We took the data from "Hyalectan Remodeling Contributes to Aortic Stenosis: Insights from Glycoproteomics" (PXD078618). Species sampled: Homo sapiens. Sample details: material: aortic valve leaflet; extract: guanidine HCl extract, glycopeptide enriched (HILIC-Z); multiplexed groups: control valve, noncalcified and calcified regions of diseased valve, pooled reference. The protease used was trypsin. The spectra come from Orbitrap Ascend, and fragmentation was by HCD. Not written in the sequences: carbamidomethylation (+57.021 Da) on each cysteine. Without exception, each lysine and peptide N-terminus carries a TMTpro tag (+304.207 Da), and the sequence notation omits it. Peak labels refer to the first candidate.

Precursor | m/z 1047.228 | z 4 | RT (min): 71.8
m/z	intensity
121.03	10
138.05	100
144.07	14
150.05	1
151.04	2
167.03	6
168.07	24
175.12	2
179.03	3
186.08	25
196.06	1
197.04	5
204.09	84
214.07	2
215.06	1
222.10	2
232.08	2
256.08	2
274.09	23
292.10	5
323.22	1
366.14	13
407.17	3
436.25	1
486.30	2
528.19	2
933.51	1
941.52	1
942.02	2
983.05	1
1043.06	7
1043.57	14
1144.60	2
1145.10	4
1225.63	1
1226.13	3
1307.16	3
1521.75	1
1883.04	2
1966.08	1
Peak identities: 175.12 is y(1) +R | 486.30 is y(4) +PTL | 436.25 is b(1) +M | 138.05 is oxonium HexNAc fragment | 144.07 is oxonium HexNAc fragment | 168.07 is oxonium HexNAc-2H2O | 186.08 is oxonium HexNAc-H2O | 204.09 is oxonium HexNAc | 274.09 is oxonium NeuAc-H2O | 292.10 is oxonium NeuAc | 366.14 is oxonium HexHexNAc | 528.19 is oxonium Hex2HexNAc | 941.52 is Y0^2+ | 1043.06 is Y1^2+ | 1144.60 is Y2^2+ | 1225.63 is Y3^2+ | 942.02 is Y0^2+ isotope | 1043.57 is Y1^2+ isotope | 1145.10 is Y2^2+ isotope | 1226.13 is Y3^2+ isotope
Peptide call: MIENGSLSFLPTLR carrying about 2304 Da of N-glycan of unsettled composition [very likely, 90%]
Neutral mass: 4184.883 Da